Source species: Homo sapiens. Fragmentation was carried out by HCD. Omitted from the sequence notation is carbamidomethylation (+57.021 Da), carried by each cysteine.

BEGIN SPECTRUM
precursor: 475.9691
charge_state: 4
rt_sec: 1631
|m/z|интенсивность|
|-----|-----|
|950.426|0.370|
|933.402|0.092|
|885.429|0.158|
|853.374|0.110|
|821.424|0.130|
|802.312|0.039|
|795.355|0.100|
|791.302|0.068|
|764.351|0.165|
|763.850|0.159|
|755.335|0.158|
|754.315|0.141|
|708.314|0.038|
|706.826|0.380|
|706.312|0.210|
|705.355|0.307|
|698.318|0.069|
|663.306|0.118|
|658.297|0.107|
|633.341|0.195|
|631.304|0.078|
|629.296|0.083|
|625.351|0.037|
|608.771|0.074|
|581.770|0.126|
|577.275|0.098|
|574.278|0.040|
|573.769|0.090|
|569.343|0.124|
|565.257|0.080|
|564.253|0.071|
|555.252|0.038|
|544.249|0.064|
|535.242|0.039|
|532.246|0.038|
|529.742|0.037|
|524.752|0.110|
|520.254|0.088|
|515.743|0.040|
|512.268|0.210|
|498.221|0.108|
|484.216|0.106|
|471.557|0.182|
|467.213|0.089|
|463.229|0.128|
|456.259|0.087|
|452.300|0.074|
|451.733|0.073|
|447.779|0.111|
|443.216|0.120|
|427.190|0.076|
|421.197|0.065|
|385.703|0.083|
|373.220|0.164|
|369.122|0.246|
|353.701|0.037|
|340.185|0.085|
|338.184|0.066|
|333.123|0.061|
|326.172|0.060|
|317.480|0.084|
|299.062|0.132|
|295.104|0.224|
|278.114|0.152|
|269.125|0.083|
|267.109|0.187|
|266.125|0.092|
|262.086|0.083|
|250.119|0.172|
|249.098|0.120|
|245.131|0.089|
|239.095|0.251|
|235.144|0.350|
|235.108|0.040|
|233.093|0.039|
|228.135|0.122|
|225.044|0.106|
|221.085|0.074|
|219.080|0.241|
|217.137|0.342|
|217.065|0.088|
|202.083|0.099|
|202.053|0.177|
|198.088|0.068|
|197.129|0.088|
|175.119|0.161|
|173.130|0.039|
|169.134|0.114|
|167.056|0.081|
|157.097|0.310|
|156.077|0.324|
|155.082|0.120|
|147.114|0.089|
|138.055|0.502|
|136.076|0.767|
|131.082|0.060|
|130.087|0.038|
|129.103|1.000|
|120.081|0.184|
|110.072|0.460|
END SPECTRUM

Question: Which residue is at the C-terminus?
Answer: Residue: histidine (H).

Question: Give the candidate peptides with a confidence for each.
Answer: GVAM(ox)NPVEHPFGGGNHQH
Posterior probability: 99%

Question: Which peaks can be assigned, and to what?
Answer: Imm-H (110.072) | Imm-F (120.081) | a2 (129.103) | y1 (156.077) | b2 (157.097) | y5^3+ (198.088) | b3 (228.135) | y2-18 (266.125) | y2-17 (267.109) | y9^3+ (317.480) | int PVE (326.172) | int AM(ox)N (333.123) | y3 (421.197) | y8^2+ (427.190) | int PVEH (463.229) | b9-18^2+ (467.213) | y13^3+ (471.557) | b10-18^2+ (515.743) | b10^2+ (524.752) | y4 (535.242) | y10^2+ (544.249) | y11^2+ (608.771) | y12^2+ (658.297) | y13-17^2+ (698.318) | y7 (706.312) | y13^2+ (706.826) | y14-17^2+ (755.335) | y14^2+ (763.850) | y14^2+ iso1 (764.351) | y8 (853.374) | y9-17 (933.402) | y9 (950.426)

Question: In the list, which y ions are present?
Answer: y1, y3, y4, y5, y7, y8, y9, y10, y11, y12, y13 and y14.

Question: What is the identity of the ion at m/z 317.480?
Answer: Ion: y9^3+. m/z: 317.480. Corresponds to the last 9 residues (PFGGGNHQH), charge 3+.

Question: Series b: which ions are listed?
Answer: b2, b3 and b10.

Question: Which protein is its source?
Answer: Large ribosomal subunit protein uL2 (RPL8, P62917), residues 201 to 218.